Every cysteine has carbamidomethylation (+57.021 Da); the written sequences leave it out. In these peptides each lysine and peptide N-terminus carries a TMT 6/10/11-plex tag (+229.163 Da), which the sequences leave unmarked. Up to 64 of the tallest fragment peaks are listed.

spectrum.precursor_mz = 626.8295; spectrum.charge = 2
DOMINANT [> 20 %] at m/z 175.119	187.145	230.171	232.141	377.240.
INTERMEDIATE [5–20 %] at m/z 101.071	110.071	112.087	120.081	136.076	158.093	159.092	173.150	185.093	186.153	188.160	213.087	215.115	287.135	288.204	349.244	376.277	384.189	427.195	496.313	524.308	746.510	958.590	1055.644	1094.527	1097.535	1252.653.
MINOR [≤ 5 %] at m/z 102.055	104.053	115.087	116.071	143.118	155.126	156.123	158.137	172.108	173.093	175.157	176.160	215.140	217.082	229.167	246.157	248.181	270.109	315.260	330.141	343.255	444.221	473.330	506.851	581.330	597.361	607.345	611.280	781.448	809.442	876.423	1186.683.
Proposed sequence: FFTPSPDGR
ID confidence: very high, 98%
Could also be: -
Formula: C55[13C]4H86N13[15N]O16
Precursor mass error: -0.5 ppm
Backbone bonds with an ion: 5 of 8
Annotation:
m/z 230.171: cleaved tag
m/z 232.141: y2
m/z 175.119: y1
m/z 377.240: b1
m/z 524.308: b2
m/z 120.081: Imm-F
m/z 349.244: a1
m/z 158.093: y1-NH3
m/z 1252.653: parent
m/z 427.195: y4-NH3
m/z 215.115: y2-NH3
m/z 496.313: a2
m/z 112.087: Imm-R-NH3
m/z 809.442: b5
m/z 876.423: y8
m/z 597.361: a3
m/z 611.280: y6-NH3
m/z 270.109: int(PDG)
m/z 444.221: y4
m/z 607.345: b3-H2O
m/z 781.448: a5
m/z 330.141: y3-NH3

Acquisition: Taxon: Homo sapiens. The sample: strain: iPSC line with NKX2-1 GFP and SFTPC tdTomato reporters; material: iPSC-derived alveolar epithelial type 2 cells; genotype: doxycycline-inducible KRAS G12D in AAVS1; extract: whole proteome; tmt mix: doxycycline vs vehicle. Enzyme: trypsin. These spectra were measured on Q Exactive HF-X. Processing: isotope clusters collapsed and converted to charge 1; other peaks left as measured.